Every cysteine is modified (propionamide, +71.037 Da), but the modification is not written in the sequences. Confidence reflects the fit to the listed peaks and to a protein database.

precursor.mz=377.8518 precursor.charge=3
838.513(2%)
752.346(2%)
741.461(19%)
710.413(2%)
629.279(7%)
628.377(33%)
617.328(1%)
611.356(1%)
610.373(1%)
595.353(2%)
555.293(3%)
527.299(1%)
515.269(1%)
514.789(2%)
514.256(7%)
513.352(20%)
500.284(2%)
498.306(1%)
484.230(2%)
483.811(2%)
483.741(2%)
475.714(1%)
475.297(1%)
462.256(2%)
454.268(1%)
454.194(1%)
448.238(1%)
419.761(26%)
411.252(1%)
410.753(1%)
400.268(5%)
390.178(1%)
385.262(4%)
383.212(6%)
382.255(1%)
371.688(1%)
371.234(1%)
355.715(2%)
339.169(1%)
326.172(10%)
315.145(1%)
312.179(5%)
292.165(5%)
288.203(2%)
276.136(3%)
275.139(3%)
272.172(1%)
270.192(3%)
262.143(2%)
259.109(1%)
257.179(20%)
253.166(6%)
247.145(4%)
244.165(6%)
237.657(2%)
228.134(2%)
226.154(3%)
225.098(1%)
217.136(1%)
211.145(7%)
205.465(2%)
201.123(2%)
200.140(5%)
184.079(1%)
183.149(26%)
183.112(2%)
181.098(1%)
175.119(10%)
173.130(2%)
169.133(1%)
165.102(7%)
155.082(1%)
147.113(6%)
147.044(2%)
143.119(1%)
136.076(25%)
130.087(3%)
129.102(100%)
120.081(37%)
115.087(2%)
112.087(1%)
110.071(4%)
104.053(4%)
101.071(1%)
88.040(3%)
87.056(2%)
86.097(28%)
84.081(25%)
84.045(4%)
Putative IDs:
1. FQNLDMAHR: high, 99%
Modifications: none
Precursor error: +3.9 ppm
Explained intensity: 23%
Backbone bonds with an ion: 7 of 8
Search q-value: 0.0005
Neutral mass: 1130.534 Da
Stretches of unproven order: F1-Q2
Labelled peaks: 175.119: y1+, 312.179: y2+, 383.212: y3+, 514.256: y4+, 629.279: y5+, 315.145: y5++, 371.688: y6++, 276.136: b2+, 390.178: b3+, 483.741: y8-H2O++, 484.230: y8-NH3++, 259.109: b2-NH3+, 84.045: immonium Q-NH3, 86.097: immonium L/I, 87.056: immonium N, 88.040: immonium D, 101.071: immonium Q, 104.053: immonium M, 110.071: immonium H, 112.087: immonium R-NH3, 120.081: immonium F

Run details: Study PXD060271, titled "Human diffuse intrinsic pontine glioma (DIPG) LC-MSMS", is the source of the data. Sample origin: Homo sapiens. Protein digestion was performed with trypsin. Spectra were recorded on Q Exactive HF using HCD fragmentation.